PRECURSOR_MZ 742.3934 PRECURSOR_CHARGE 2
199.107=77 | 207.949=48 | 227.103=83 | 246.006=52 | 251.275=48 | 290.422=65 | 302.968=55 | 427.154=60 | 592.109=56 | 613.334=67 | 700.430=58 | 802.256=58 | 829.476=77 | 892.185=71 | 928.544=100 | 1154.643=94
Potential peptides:
#1 (-17.03)-QAFPEVEILELGR, probability 0.90
Chemical formula: C68H106N16O21 | Calculated mass: 1482.7718 Da | Precursor error: +0.3 ppm | Bond coverage: 4 of 12 | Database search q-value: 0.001 | Source protein: Glycosyl transferase (CT2209, Q8KAF3) | Species: Chlorobaculum tepidum | Order taken from the database: Q1-F3, P4-E5, I8-R13
Matched peaks: y_8 (928.544); y_10 (1154.643); y_7 (829.476); y_6 (700.430)

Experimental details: In terms of species, the sample is from Chlorobaculum tepidum TLS. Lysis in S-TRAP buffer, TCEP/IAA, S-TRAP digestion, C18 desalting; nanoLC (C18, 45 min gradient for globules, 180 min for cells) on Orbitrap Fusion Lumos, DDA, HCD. Experimental condition: material: extracellular sulfur globules; time: 20 hours post incubation. The peptides result from digestion with trypsin. Ion dissociation was performed by HCD.